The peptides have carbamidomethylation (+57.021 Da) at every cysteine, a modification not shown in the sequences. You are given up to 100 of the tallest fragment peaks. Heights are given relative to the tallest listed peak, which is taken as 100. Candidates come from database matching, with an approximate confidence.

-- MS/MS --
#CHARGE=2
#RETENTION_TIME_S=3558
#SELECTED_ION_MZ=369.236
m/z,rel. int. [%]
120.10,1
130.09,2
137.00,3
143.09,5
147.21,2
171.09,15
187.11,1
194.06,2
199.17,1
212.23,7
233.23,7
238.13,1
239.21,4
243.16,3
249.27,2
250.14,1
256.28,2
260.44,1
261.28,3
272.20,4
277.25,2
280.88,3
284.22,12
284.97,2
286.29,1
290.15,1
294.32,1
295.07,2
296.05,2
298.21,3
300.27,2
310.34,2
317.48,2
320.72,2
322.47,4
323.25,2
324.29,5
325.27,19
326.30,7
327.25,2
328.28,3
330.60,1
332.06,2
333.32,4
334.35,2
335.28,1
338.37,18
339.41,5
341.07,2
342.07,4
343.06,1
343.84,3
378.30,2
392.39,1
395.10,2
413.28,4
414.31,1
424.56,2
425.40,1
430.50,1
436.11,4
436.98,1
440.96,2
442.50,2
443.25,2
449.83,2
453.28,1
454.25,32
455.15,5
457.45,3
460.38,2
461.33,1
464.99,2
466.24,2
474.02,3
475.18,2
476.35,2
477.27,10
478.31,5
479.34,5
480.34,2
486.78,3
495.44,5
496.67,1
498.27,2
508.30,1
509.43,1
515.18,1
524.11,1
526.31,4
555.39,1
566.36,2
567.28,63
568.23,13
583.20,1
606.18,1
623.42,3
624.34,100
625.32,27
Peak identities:
- y2+ +GK[+8.0142], 212.23
- y3+ +L, 325.27
- y4+ +E, 454.25
- y5+ +L, 567.28
- y6+ +G, 624.34
- b2+ +LG, 171.09
- b3+ +L, 284.22
- b4+ +E, 413.28
- b5+ +L, 526.31
- a2+, 143.09
- b4+ M+1, 414.31
- y4+ M+1, 455.15
- y5+ M+1, 568.23
- y6+ M+1, 625.32
Possible peptides:
1. LGLELGK[+8.0142], probability 99%
Mods: a heavy SILAC label on K7 | Monoisotopic mass: 736.4574 Da | Explained intensity: 59% | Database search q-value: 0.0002 | Measured neutral mass: 736.457 Da

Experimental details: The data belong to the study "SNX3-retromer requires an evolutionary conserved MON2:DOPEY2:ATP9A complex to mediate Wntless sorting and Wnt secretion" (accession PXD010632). Species: Homo sapiens. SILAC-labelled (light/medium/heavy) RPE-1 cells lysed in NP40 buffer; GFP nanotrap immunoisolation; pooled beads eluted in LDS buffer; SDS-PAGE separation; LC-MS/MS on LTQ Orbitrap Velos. The sample: strain: RPE-1; material: cell lysate; extract: GFP nanotrap immunoprecipitation; silac channels: GFP (light), GFP-SNX3 (medium), GFP-SNX12 (heavy). Cleavage enzyme: trypsin. Note that the data were acquired on LTQ Orbitrap Velos with CID fragmentation. MS2 resolution: low (0.5 m/z tolerance).